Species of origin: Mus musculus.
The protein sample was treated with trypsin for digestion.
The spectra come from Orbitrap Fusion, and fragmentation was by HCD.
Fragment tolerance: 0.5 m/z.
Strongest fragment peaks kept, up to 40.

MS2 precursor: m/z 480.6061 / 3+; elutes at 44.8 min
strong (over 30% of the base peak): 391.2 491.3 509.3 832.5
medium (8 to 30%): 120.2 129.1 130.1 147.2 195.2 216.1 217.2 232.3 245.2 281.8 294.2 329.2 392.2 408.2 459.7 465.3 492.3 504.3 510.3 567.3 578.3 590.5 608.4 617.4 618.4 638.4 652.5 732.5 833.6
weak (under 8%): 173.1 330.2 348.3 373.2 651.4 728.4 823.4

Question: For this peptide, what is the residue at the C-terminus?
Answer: Lysine [K].

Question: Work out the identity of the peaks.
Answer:
147.2 → y1+ +K
391.2 → y3+ +PF
504.3 → y4+ +I
617.4 → y5+ +I
832.5 → y7+ +SQ
195.2 → b2+ +HG
408.2 → b4+ +VN
509.3 → b5+ +T
608.4 → b6+ +V
348.3 → b7++ +S
823.4 → b8+ +Q
129.1 → y1-H2O+
728.4 → y6-NH3+
491.3 → b5-H2O+
638.4 → b12-H2O++
294.2 → y2+ or b3+
120.2 → imm(F)
392.2 → y3+ 13C
510.3 → b5+ 13C
833.6 → y7+ 13C

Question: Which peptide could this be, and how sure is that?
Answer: HGVNTVSQIIPFK
Reliability: very strong, 99%
Lower-ranked matches: none

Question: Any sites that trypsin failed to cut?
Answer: Missed cleavages: none.

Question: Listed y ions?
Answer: y1, y3, y4, y5 and y7.

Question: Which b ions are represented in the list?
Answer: b2, b4, b5, b6, b7 and b8.